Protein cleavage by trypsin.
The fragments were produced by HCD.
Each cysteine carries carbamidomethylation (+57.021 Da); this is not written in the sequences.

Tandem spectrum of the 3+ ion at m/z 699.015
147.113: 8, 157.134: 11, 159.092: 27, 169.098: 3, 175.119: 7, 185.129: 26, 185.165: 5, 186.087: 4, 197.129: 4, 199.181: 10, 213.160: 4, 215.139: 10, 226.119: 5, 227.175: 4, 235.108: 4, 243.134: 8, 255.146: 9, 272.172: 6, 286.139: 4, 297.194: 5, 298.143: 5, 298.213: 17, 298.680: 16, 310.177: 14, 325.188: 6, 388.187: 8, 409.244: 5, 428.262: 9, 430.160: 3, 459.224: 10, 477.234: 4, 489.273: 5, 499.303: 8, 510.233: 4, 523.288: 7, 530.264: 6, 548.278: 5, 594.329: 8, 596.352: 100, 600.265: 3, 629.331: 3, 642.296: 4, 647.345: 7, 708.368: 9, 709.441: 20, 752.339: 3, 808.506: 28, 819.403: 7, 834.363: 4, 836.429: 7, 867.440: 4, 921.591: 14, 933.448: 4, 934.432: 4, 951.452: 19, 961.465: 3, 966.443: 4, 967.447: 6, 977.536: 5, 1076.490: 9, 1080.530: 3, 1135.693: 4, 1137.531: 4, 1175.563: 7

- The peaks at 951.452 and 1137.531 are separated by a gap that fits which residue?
  The distance between the peaks is 186.079, which fits the residue mass of tryptophan (W), 186.079.

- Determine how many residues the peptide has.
  Residue count: 18.

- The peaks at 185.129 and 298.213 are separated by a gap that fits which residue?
  Spacing 113.084 -> leucine or isoleucine (L/I), residue mass 113.084.

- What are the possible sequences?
  1. LALIGDFNNWDQNANVYK: very strong

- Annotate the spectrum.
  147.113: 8 y1, 157.134: 11 a2, 159.092: 27 immonium W, 169.098: 3 ?, 175.119: 7 ?, 185.129: 26 b2, 185.165: 5 ?, 186.087: 4 ?, 197.129: 4 ?, 199.181: 10 ?, 213.160: 4 ?, 215.139: 10 ?, 226.119: 5 ?, 227.175: 4 ?, 235.108: 4 ?, 243.134: 8 ?, 255.146: 9 ?, 272.172: 6 ?, 286.139: 4 IGD internal, 297.194: 5 ?, 298.143: 5 ?, 298.213: 17 b3, 298.680: 16 ?, 310.177: 14 y2, 325.188: 6 ?, 388.187: 8 ?, 409.244: 5 y3, 428.262: 9 ?, 430.160: 3 ?, 459.224: 10 ?, 477.234: 4 ?, 489.273: 5 ?, 499.303: 8 ?, 510.233: 4 ?, 523.288: 7 y4, 530.264: 6 ?, 548.278: 5 ?, 594.329: 8 y5, 596.352: 100 ?, 600.265: 3 ?, 629.331: 3 ?, 642.296: 4 ?, 647.345: 7 ?, 708.368: 9 y6, 709.441: 20 ?, 752.339: 3 ?, 808.506: 28 ?, 819.403: 7 y7-NH3, 834.363: 4 y14-NH3(2+), 836.429: 7 y7, 867.440: 4 ?, 921.591: 14 ?, 933.448: 4 y8-H2O, 934.432: 4 y8-NH3, 951.452: 19 y8, 961.465: 3 ?, 966.443: 4 ?, 967.447: 6 ?, 977.536: 5 ?, 1076.490: 9 ?, 1080.530: 3 ?, 1135.693: 4 ?, 1137.531: 4 y9, 1175.563: 7 ?
Probably co-isolated: ELYAAVENADVIVIPAGVPR, 3+, precursor 699.39. Ions: y1 175.119, b2 243.134, y2 272.172, y4 428.262, b4 477.234, y5 499.303, y6 596.352, b6 647.345, y7 709.441, y8 808.506, y9 921.591, b9 961.465, b10 1076.490, y11 1135.693, b11 1175.563